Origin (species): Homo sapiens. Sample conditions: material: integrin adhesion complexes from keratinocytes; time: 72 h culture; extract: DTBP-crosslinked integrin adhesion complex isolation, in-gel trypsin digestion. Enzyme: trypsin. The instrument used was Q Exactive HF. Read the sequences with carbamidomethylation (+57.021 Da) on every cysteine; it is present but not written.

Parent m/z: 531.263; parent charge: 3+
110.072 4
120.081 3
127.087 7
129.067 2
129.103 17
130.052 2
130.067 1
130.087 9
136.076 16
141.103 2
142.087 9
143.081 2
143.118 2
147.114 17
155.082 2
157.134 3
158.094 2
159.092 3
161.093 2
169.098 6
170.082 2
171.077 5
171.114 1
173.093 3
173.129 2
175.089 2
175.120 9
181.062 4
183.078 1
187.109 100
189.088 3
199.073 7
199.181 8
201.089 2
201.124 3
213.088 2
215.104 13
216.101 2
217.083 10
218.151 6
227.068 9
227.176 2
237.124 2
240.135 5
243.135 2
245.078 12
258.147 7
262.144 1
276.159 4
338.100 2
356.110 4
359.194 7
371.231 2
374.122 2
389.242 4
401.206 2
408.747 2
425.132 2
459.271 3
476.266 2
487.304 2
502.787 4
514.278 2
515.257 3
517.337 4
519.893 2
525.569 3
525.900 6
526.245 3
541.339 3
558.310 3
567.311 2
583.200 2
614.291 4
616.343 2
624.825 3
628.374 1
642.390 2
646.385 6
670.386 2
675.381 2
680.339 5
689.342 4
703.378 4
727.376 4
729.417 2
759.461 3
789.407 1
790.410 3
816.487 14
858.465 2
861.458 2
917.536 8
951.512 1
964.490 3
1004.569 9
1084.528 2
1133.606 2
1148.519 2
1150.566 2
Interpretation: DVEDESTGLEKIEK (very strong)
Formula: C66H110N16O29; Matched intensity: 62%; Backbone bonds with an ion: 12 of 13; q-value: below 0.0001; Organism: Homo sapiens
Peak labels:
129.103 → y1-H2O
130.067 → y2-NH3^2
130.087 → y1-NH3
143.118 → internal GL-CO
147.114 → y1
161.093 → internal ST-CO
171.077 → internal ST-H2O
171.114 → internal GL
187.109 → a2
189.088 → internal ST
199.073 → internal ES-H2O
215.104 → b2
217.083 → internal ES
227.068 → internal ED-H2O
243.135 → internal LE
245.078 → internal ED
258.147 → y2-H2O
276.159 → y2
356.110 → internal EDE-H2O
359.194 → internal STGL
371.231 → y3-H2O
374.122 → internal EDE
389.242 → y3
401.206 → internal TGLE
408.747 → y7^2
459.271 → y8^2
502.787 → y9^2
517.337 → y4
558.310 → y10-H2O^2
567.311 → y10^2
624.825 → y11^2
628.374 → y5-H2O
646.385 → y5
680.339 → y12-H2O^2
689.342 → y12^2
759.461 → y6
816.487 → y7
917.536 → y8
1004.569 → y9
1133.606 → y10